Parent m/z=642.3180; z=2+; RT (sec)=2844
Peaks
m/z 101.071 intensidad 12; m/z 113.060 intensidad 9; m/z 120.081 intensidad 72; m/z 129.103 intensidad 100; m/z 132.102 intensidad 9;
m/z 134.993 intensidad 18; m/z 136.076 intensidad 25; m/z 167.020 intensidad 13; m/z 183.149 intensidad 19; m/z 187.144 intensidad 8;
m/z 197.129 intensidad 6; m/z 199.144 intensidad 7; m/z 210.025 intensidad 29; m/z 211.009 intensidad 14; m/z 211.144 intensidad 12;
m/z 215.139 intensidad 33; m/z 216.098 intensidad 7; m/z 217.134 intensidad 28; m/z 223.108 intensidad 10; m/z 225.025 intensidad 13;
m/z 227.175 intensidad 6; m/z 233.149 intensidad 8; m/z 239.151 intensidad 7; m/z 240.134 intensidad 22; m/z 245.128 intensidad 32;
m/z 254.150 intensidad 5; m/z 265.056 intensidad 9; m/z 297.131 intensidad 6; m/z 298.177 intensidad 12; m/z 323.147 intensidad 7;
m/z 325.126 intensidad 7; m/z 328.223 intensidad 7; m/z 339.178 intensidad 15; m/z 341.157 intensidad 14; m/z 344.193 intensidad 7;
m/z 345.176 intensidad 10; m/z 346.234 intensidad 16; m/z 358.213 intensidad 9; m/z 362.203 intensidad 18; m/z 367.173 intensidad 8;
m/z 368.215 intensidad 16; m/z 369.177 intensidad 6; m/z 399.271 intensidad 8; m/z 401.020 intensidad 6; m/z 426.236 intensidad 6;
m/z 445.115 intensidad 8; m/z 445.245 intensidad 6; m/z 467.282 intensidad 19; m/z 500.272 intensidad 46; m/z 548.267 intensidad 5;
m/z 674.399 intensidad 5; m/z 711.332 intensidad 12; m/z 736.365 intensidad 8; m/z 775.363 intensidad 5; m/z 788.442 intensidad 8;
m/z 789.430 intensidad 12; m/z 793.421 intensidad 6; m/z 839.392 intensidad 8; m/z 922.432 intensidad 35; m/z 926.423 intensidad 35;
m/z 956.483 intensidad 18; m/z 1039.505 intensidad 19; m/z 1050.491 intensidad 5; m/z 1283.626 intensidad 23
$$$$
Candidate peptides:
- FPLSQYADQKS (confidence 98%)
Modified residues: none; Theoretical neutral mass: 1282.6194 Da; Precursor mass error: +1.6 ppm; Share of listed intensity explained: 39%; Source protein: Carboxylic ester hydrolase (A0A0K1YW83); Position in protein: 556-566; Species: Tenebrio molitor; Order not shown by the fragments: F1-P2, A7-D8, K10-S11
Explained peaks:
- 362.203: y3
- 548.267: y5
- 711.332: y6
- 839.392: y7
- 926.423: y8
- 1039.505: y9
- 245.128: b2
- 358.213: b3
- 445.245: b4
- 736.365: b6
- 922.432: b8
- 1050.491: b9
- 344.193: y3-18
- 345.176: y3-17
- 217.134: a2
- 1283.626: p
- 298.177: PLS internal
- 426.236: PLSQ internal
- 101.071: imm(Q)
- 120.081: imm(F)
- 136.076: imm(Y)

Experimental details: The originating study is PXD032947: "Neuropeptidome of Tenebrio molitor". Source organism: Tenebrio molitor. Digestion: none; peptides measured without protease treatment. The experiment used Q Exactive as its mass spectrometer.